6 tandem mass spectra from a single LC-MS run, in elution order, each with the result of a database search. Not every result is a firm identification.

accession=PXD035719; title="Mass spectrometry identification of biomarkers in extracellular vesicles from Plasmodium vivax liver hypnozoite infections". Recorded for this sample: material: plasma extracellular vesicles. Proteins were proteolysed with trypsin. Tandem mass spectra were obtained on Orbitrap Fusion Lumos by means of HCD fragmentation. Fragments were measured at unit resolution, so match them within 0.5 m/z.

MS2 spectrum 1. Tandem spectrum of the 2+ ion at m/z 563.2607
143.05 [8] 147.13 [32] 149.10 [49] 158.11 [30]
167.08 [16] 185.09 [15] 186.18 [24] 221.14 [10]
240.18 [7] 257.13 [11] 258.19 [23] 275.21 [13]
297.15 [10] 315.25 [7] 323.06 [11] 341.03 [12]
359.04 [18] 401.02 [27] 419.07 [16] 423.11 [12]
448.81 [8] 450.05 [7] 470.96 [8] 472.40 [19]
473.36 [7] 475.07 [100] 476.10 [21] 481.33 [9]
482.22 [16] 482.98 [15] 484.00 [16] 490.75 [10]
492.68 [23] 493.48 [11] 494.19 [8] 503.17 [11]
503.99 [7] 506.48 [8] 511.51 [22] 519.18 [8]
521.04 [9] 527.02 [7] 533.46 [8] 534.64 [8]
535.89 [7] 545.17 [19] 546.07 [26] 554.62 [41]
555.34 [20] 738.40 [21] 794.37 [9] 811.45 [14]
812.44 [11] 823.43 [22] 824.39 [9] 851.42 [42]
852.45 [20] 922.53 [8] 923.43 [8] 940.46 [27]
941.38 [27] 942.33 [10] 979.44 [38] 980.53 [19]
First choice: NAEENSAIQK, carrying a sodium ion in place of a proton (+21.982 Da) at an undetermined site 90%
Labelled peaks:
147.13  y1
158.11  a2
186.18  b2
257.13  y2-H2O
258.19  y2-NH3
275.21  y2
297.15  b3-H2O
315.25  b3
470.96  y8²⁺
506.48  y9²⁺
554.62  parent-H2O²⁺
738.40  b7
794.37  y7-NH3
811.45  y7
851.42  b8
852.45  b8 M+1
922.53  y8-H2O
940.46  y8
979.44  b9
980.53  b9 M+1

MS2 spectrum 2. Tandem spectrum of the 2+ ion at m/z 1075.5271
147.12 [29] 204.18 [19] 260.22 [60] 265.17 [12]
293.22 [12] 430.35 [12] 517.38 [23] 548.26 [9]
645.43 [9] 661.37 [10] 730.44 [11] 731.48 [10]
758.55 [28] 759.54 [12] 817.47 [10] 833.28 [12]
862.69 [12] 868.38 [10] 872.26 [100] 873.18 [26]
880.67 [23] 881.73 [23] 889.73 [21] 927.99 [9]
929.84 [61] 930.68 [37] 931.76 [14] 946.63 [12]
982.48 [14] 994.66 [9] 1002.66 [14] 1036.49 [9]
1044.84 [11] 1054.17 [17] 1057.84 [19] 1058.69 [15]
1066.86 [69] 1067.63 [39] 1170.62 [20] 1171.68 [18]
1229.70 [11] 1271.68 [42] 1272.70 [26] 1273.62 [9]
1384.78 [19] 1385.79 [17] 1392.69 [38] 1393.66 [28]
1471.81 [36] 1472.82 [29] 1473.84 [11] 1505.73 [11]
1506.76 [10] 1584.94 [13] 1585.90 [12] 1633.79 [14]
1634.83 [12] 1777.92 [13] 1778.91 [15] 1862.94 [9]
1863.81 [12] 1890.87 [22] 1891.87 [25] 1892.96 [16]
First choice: YEDGTLSLTSTSDLQSGIIK and a sodium ion in place of a proton (+21.982 Da), position not fixed by the fragments 90%
Labelled peaks:
147.12  y1
260.22  y2
265.17  a2
293.22  b2
430.35  y4
517.38  y5
548.26  b5-H2O
645.43  y6
661.37  b6-H2O
758.55  y7
759.54  y7 M+1
872.26  y17²⁺
929.84  y18²⁺
982.48  y9
1066.86  parent-H2O²⁺
1170.62  y11
1171.68  y11 M+1
1271.68  y12
1272.70  y12 M+1
1384.78  y13
1385.79  y13 M+1
1392.69  b13
1393.66  b13 M+1
1471.81  y14
1472.82  y14 M+1
1505.73  b14
1506.76  b14 M+1
1584.94  y15
1585.90  y15 M+1
1633.79  b15
1634.83  b15 M+1
1777.92  b17
1778.91  b17 M+1
1862.94  a18
1890.87  b18
1891.87  b18 M+1

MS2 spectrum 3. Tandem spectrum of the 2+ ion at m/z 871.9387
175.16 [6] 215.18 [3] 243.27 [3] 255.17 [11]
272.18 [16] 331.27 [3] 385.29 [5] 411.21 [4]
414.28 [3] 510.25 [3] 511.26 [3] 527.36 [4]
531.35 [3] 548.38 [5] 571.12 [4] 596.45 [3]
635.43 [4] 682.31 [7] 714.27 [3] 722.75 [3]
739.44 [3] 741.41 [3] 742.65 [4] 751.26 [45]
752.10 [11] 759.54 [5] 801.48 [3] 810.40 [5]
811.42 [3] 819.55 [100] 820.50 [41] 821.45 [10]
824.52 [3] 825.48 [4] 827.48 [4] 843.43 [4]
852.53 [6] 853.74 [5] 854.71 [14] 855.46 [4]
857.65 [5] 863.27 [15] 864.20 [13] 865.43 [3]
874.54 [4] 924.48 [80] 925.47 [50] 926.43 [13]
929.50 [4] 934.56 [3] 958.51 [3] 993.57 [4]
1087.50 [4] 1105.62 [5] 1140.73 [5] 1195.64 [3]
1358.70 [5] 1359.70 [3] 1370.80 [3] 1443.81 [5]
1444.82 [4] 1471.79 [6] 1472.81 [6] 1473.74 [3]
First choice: IEGNLIFDPSSYLPR plus a sodium ion in place of a proton (+21.982 Da), site not determined 90%
Labelled peaks:
175.16  y1
215.18  a2
243.27  b2
255.17  y2-NH3
272.18  y2 or a3
385.29  y3
414.28  b4
510.25  b5-NH3
527.36  b5
531.35  y4-NH3
548.38  y4
635.43  y5
751.26  y13²⁺
759.54  a7
801.48  y7-H2O
819.55  y7
820.50  y7 M+1
863.27  parent-H2O²⁺
924.48  b8
925.47  b8 M+1
993.57  a9
1195.64  b11
1358.70  b12
1359.70  b12 M+1
1471.79  b13
1472.81  b13 M+1

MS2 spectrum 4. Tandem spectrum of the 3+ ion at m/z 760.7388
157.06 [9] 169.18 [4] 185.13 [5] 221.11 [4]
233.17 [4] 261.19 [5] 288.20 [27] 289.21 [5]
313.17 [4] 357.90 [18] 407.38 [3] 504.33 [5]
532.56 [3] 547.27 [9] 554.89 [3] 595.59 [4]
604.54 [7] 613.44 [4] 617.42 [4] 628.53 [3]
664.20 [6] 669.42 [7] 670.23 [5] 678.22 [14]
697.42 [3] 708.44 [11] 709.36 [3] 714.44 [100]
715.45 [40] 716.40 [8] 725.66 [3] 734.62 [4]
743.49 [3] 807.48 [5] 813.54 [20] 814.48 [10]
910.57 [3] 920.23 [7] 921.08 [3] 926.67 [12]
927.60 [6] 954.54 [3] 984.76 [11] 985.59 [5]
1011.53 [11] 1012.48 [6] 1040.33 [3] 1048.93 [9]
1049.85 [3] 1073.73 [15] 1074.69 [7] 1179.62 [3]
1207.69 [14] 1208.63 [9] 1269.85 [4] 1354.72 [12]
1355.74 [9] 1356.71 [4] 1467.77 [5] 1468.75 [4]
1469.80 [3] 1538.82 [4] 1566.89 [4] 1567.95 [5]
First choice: no confident match

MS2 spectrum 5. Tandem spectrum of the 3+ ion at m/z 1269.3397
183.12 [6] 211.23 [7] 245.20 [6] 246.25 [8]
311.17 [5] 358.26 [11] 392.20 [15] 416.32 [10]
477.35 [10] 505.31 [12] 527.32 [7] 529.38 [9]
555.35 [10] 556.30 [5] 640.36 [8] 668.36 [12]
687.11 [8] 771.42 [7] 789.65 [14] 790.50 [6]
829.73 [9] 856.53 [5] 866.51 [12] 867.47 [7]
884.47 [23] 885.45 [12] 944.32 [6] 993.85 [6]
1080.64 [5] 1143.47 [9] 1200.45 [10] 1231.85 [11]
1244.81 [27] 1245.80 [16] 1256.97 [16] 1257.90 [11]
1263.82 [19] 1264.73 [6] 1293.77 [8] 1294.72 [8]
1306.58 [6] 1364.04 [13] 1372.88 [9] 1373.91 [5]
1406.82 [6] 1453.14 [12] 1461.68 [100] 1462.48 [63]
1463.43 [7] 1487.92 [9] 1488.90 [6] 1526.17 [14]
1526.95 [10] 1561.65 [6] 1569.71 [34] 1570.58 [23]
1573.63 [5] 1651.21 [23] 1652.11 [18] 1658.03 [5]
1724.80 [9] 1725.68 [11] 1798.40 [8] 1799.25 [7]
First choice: LPFFYSEPVNVLN[Deamidated]GLEVNDAVDKPQEFTIIAVVK 60% or LPFFYSEPVNVLNGLEVN[Deamidated]DAVDKPQEFTIIAVVK 30%
The fragments leave the site open.
Labelled peaks under the best match:
183.12  a2
211.23  b2
246.25  y2
358.26  b3
416.32  y4
477.35  a4
505.31  b4
529.38  y5
640.36  a5
668.36  b5
687.11  y12²⁺
829.73  y15²⁺
856.53  a7
866.51  b7-H2O
867.47  b7-H2O M+1
884.47  b7
885.45  b7 M+1
944.32  y17²⁺
993.85  y18²⁺
1080.64  b9
1143.47  y21²⁺
1200.45  y22²⁺
1231.85  y33³⁺
1244.81  y11
1245.80  y11 M+1
1256.97  y23²⁺
1293.77  b11
1294.72  b11 M+1
1364.04  y25²⁺
1372.88  y12
1373.91  y12 M+1
1406.82  b12
1461.68  y27²⁺
1487.92  y13
1488.90  y13 M+1
1526.17  y28²⁺
1569.71  y29²⁺
1651.21  y30²⁺
1658.03  y15
1724.80  y31²⁺
1798.40  y32²⁺

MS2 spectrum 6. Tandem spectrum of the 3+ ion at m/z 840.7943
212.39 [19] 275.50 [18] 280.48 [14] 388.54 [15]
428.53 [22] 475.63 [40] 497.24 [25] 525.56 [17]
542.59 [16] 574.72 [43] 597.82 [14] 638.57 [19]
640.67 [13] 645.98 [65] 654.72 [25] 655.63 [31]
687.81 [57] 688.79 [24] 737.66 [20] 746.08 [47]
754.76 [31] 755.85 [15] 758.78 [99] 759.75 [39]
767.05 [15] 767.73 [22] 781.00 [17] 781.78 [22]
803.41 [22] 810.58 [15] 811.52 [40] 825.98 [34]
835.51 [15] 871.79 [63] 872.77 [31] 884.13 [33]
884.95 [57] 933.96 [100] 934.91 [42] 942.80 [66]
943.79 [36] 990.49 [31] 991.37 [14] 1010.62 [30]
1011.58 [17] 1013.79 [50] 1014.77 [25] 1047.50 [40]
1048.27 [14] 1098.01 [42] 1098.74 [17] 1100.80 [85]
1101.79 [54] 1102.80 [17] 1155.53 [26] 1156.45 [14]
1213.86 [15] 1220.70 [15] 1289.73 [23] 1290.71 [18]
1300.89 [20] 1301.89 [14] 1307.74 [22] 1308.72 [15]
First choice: no peptide assigned